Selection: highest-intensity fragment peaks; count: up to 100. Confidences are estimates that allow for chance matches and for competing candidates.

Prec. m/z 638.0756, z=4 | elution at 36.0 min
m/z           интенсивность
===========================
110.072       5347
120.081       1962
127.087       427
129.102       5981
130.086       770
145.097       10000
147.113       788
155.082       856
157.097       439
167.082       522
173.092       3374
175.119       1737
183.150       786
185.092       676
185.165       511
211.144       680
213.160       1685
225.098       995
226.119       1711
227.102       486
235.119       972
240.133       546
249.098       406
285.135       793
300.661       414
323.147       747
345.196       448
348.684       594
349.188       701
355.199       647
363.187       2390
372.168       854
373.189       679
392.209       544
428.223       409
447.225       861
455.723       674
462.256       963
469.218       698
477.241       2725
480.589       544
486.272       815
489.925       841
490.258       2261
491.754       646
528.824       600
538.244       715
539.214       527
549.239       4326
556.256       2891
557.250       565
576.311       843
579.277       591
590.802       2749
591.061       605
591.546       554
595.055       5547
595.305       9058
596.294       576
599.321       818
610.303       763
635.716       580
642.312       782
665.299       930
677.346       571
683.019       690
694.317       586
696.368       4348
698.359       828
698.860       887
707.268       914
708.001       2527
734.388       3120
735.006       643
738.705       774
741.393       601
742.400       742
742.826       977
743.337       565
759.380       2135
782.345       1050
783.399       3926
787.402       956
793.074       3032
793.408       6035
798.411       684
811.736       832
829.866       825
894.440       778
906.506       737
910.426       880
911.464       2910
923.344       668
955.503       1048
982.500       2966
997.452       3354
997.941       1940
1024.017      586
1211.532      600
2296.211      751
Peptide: TAPSFHSPEKPGAFLAQSPHVSEK (prob. 90%)
Monoisotopic mass: 2548.2710 Da; Backbone bonds with an ion: 10 of 23; Source protein: Protein FAM90A1 (FAM90A1, Q86YD7); Residues: 410-433; Species: Homo sapiens
Peak assignments: imm. H = 110.07 | imm. F = 120.08 | y1-H2O = 129.10 | y1-NH3 = 130.09 | a2 = 145.10 | y1 = 147.11 | b2-H2O = 155.08 | b2 = 173.09 | internal PGA = 226.12 | y6++ = 348.68 | internal PEK = 355.20 | y3 = 363.19 | internal SFH = 372.17 | internal PGAF = 373.19 | y7++ = 392.21 | y8-H2O++ = 447.23 | y4 = 462.26 | internal PSFH = 469.22 | internal PGAFL = 486.27 | y14+++ = 489.93 | y9++ = 491.75 | internal PSFHS = 556.26 | y22++++ = 595.06 | y22++++ M+1 = 595.31 | y5 = 599.32 | b12-NH3++ = 610.30 | y13-NH3++ = 677.35 | y6 = 696.37 | y14++ = 734.39 | y7 = 783.40 | y22+++ = 793.07 | y22+++ M+1 = 793.41 | y8-NH3 = 894.44 | y8 = 911.46 | y9 = 982.50

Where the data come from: The sample is from Homo sapiens. Ions fragmented via HCD.